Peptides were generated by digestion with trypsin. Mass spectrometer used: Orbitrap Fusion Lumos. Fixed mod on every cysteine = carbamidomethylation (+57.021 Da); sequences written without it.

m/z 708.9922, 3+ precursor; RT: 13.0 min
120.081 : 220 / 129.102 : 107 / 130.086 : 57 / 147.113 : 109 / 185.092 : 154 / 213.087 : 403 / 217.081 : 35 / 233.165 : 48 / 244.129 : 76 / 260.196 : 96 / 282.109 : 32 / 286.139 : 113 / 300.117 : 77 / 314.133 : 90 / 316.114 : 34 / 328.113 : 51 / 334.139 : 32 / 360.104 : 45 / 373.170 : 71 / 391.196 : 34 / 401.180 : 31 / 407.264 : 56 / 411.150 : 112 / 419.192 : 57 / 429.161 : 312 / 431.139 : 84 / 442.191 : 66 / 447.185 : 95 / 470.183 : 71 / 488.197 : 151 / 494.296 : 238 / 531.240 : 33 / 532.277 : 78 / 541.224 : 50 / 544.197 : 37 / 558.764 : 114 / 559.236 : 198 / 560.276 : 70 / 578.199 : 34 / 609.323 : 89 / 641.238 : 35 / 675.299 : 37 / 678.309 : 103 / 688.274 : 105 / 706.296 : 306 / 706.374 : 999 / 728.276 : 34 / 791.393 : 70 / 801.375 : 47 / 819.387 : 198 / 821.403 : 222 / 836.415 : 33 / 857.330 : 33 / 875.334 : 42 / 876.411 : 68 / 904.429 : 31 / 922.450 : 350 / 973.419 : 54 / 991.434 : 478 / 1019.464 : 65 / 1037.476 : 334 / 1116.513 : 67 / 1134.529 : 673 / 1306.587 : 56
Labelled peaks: y1 +K = 147.11, y2 +L = 260.20, y3 +F = 407.26, y4 +S = 494.30, y5 +D = 609.32, y6 +P = 706.37, y7 +D = 821.40, y8 +T = 922.45, y9 +D = 1037.48, y10 +P = 1134.53, y12 +GD = 1306.59, b2 +KD = 244.13, b3 +E = 373.17, b4 +D = 488.20, b5 +A = 559.24, b6 +F = 706.30, b7 +L = 819.39, b8 +G = 876.41, b9 +D = 991.43, y1-H2O = 129.10, y1-NH3 = 130.09, y9-H2O = 1019.46, y10-H2O = 1116.51, y10-H2O++ = 558.76, b4-H2O = 470.18, b5-H2O = 541.22, b7-H2O = 801.38, b9-H2O = 973.42, a5 = 531.24, a6 = 678.31, a7 = 791.39, internal DP-CO = 185.09, internal DP = 213.09, internal DT = 217.08, internal PDS-H2O = 282.11, internal LGD = 286.14, internal PDS = 300.12, internal PDT = 314.13, internal EDA = 316.11, internal DPD = 328.11, internal DAF = 334.14, internal DED = 360.10, internal DPDT = 429.16, internal DEDA = 431.14, internal PDSF = 447.19, internal PDTDPD = 641.24, F immonium = 120.08
First choice: KDEDAFLGDPDTDPDSFLK [secure]
Modifications: none
Chemical formula: C93H137N21O36
Calculated mass: 2123.9535 Da
Precursor mass error: +0.6 ppm
Intensity explained: 89%
Order taken from the database: K1-D2